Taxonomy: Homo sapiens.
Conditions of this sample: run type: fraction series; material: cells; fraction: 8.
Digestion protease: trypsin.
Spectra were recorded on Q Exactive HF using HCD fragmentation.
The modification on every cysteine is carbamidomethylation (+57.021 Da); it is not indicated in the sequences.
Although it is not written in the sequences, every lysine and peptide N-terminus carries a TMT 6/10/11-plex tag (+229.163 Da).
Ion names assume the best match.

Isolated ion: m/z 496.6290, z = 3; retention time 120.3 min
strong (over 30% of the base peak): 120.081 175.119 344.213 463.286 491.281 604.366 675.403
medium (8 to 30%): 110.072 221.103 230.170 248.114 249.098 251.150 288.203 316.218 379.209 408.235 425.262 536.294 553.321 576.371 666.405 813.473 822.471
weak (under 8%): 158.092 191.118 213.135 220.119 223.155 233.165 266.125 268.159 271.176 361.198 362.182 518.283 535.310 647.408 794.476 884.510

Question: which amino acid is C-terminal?
Arginine, symbol R.

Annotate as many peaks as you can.
175.119 y1 +R; 288.203 y2 +L; 425.262 y3 +H; 213.135 y3(2+); 553.321 y4 +Q; 666.405 y5 +I; 813.473 y6 +F; 884.510 y7 +A; 344.213 b1 +N; 491.281 b2 +F; 604.366 b3 +L; 675.403 b4 +A; 822.471 b5 +F; 158.092 y1-NH3; 271.176 y2-NH3; 408.235 y3-NH3; 535.310 y4-H2O; 536.294 y4-NH3; 316.218 a1; 463.286 a2; 576.371 a3; 647.408 a4; 794.476 a5; 223.155 int(HL-CO); 251.150 int(HL); 266.125 int(QH); 379.209 int(IQH); 110.072 Imm-H; 120.081 Imm-F; 230.170 intact tag

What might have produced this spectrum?
NFLAFIQHLR (99%)

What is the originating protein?
Microsomal triglyceride transfer protein large subunit (MTTP, P55157), residues 328 to 337.

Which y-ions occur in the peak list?
y1, y2, y3, y4, y5, y6 and y7.

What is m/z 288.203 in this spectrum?
The peak at m/z 288.203 is assigned to y2, which represents the last 2 residues (LR), charge 1+.

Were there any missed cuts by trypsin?
No.